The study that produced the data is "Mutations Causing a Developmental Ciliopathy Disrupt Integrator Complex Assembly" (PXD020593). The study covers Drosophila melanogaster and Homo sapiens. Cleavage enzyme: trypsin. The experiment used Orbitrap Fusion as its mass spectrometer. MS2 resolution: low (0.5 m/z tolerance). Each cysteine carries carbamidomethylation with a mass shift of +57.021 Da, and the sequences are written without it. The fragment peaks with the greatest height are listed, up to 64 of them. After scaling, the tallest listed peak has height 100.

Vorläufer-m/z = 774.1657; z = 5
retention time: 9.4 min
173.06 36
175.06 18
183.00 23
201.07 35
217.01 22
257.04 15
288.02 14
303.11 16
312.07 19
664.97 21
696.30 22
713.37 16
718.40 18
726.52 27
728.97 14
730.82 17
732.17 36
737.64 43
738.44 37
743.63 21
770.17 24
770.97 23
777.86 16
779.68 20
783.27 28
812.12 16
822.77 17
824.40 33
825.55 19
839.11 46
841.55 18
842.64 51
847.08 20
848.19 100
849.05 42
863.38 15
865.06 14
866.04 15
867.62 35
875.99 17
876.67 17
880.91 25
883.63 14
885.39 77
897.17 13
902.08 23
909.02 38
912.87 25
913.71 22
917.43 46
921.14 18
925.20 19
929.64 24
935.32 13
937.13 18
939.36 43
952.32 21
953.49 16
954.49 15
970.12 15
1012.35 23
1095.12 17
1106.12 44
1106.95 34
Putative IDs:
1. LSEANANNM(+15.99)NHLPPHPQQQHQQQQQQQQQHQR - 0.90
Modifications: oxidation on M9
Precursor mass error: +0.2 ppm
Intensity explained: 24%
Bond coverage: 9 of 31
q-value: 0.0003
Protein match: SANT domain protein SMRTER (Smr, Q9U4I2)
Protein positions: 422-453
Observed mass: 3865.792 Da
Peak assignments: a2 = 173.06, y1 = 175.06, b2 = 201.07, y2 = 303.11, b3-18 = 312.07, y5 = 696.30, y6 = 824.40, y6+i = 825.55, y20^3 = 848.19, y14^2 = 929.64, y7 = 952.32, y7+i = 953.49, y17^2 = 1106.12